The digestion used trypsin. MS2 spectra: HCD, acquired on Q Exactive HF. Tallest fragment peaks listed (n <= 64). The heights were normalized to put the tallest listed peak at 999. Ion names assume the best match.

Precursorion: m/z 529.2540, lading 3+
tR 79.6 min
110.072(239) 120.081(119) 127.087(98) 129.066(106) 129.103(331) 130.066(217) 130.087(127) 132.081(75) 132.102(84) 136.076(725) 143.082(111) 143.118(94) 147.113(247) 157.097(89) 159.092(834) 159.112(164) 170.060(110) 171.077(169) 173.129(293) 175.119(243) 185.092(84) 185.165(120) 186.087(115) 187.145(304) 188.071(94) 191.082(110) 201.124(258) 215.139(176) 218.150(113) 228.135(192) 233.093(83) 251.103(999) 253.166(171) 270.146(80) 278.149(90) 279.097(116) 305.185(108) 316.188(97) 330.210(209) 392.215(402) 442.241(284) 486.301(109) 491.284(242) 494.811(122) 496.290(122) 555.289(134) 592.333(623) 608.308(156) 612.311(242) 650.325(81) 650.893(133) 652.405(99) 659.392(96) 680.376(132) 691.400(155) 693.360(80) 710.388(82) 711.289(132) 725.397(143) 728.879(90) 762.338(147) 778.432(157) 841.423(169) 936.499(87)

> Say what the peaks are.
- y1, 147.11
- y2, 218.15
- y3, 305.19
- y4, 392.22
- y5, 491.28
- y6, 592.33
- y7, 691.40
- y8, 778.43
- y10, 936.50
- b2, 279.10
- y1-H2O, 129.10
- y1-NH3, 130.09
- y2-NH3, 201.12
- a2, 251.10
- internal GQ, 186.09
- immonium Y, 136.08
- immonium W, 159.09

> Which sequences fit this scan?
DYWGQGTSVTVSSAK, 0.99

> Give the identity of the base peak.
The peak at m/z 251.103 is the ion a2, which here means the first 2 residues (DY), charge 1+, minus CO.